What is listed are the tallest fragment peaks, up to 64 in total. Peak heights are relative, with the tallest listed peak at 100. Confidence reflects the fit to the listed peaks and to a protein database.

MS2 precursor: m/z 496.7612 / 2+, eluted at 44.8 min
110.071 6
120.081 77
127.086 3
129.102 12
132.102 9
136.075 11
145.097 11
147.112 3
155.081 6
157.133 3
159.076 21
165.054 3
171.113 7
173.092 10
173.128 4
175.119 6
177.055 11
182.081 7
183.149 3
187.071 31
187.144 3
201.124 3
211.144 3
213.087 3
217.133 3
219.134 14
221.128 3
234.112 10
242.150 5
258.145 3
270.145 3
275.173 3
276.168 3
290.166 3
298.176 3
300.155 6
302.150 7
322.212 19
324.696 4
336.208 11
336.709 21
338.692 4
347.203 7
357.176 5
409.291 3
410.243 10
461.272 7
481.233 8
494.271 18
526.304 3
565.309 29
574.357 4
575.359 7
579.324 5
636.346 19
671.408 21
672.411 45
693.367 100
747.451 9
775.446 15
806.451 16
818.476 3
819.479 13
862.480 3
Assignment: DALGAAFATR
ID confidence: 0.99
Formula: C43H69N13O14; Calculated mass: 991.5087 Da; Share of listed intensity explained: 52%; Cleavages seen: 8 of 9; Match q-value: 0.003; Stretches of unproven order: D1-A2
Annotated peaks: 693.37 [y7+], 120.08 [F immonium], 187.07 [b2+], 565.31 [y5+], 159.08 [a2+], 636.35 [y6+], 494.27 [y4+], 806.45 [y8+], 145.10 [internal-AT-CO], 173.09 [internal-AT], 171.11 [internal-LG], 347.20 [y3+], 155.08 [internal-AT-H2O], 175.12 [y1+], 300.16 [b3+], 242.15 [internal-ALG], 357.18 [b4+], 276.17 [y2+]

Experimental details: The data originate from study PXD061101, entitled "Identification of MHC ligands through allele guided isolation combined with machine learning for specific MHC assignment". The sample is from Homo sapiens. Experimental condition: strain: LP-1; material: cell line MHC class I immunopeptides; extract: 50% acetonitrile C18 elution. These peptides were analyzed without prior protease digestion. Instrument: Q Exactive, HCD.